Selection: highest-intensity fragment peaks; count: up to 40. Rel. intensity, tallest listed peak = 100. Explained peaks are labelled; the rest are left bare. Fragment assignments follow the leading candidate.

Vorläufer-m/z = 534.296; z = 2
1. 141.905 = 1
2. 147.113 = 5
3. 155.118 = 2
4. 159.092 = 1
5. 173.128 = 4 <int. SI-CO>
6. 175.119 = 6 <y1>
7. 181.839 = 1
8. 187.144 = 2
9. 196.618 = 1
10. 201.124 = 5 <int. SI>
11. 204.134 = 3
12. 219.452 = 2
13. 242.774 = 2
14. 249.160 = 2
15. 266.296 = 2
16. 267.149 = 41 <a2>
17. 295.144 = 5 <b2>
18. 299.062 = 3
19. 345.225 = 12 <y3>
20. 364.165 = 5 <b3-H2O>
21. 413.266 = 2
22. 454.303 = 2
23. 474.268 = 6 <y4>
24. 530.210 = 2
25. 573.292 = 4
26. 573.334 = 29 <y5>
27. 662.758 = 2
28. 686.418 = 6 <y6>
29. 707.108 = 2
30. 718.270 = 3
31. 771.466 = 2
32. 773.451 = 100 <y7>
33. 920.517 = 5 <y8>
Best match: FFSIVEGLR, 0.99
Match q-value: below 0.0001; Protein: Protein diaphanous homolog 3 (Diaph3, Q9Z207); Protein positions: 302-310; Observed mass: 1066.577 Da; Residues the ladder does not order: G7-L8

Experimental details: Material from Mus musculus was analysed. Experimental condition: material: RNA pull-down eluate from differentiated neuronal cell lysate; extract: desthiobiotinylated RNA affinity purification. Protein digestion was performed with trypsin. The instrument in this experiment was Q Exactive HF. Peaks come from MaxQuant's processed lists, in which most multiply charged fragments are given as 1+.